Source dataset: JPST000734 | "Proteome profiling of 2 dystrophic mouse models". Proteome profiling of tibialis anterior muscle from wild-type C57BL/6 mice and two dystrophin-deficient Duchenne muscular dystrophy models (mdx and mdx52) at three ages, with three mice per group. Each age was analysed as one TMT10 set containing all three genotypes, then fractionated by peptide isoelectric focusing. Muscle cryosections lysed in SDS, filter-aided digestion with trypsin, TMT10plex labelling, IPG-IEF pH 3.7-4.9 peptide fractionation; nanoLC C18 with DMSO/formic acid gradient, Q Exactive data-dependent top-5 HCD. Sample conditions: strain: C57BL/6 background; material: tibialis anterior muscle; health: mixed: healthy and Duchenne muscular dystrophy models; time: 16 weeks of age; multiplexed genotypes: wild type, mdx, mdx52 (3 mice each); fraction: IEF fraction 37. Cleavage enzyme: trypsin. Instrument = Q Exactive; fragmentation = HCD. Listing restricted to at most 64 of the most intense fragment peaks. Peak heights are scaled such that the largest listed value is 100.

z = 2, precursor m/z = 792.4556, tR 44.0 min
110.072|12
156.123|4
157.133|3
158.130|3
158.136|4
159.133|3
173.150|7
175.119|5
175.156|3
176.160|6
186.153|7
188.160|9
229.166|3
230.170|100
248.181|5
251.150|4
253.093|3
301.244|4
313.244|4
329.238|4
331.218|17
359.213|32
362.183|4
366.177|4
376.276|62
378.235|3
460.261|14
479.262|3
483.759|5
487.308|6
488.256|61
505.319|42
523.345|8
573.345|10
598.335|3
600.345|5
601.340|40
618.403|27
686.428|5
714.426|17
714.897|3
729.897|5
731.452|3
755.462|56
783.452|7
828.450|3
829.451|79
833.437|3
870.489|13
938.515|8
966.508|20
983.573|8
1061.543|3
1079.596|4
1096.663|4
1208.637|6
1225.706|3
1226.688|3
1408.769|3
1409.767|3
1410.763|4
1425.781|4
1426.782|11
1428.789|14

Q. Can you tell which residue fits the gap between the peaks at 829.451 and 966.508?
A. For a gap of 137.057, the match is histidine (H), with residue mass 137.059.

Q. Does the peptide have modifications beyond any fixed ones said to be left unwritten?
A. Yes, the peptide has a TMT 6/10/11-plex tag on the N-terminus and a TMT 6/10/11-plex tag on K9.

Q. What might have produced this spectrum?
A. [TMT6plex]-EELLDHLEK[TMT6plex] [confident]

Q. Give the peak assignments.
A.
| m/z | ion |
|---|---|
| 376.276 | y1 |
| 505.319 | y2 |
| 618.403 | y3 |
| 755.462 | y4 |
| 378.235 | y4^2 |
| 870.489 | y5 |
| 983.573 | y6 |
| 1096.663 | y7 |
| 1225.706 | y8 |
| 359.213 | b1 |
| 488.256 | b2 |
| 601.340 | b3 |
| 714.426 | b4 |
| 829.451 | b5 |
| 966.508 | b6 |
| 483.759 | b6^2 |
| 1079.596 | b7 |
| 1208.637 | b8 |
| 487.308 | y2-H2O |
| 331.218 | a1 |
| 460.261 | a2 |
| 573.345 | a3 |
| 686.428 | a4 |
| 938.515 | a6 |
| 783.452 | parent-H2O^2 |
| 251.150 | int HL |
| 253.093 | int DH |
| 366.177 | int LDH |
| 479.262 | int LLDH |
| 110.072 | immonium H |
| 230.170 | tag ion |

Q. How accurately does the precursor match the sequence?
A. Theory gives m/z 792.4559; the error is then -0.4 ppm.

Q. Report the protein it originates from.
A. Tropomodulin-1 (Tmod1, P49813), residues 65 to 73.

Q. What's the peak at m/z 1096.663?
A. The signal at m/z 1096.663 corresponds to y7, namely the last 7 residues (LLDHLEK), charge 1+.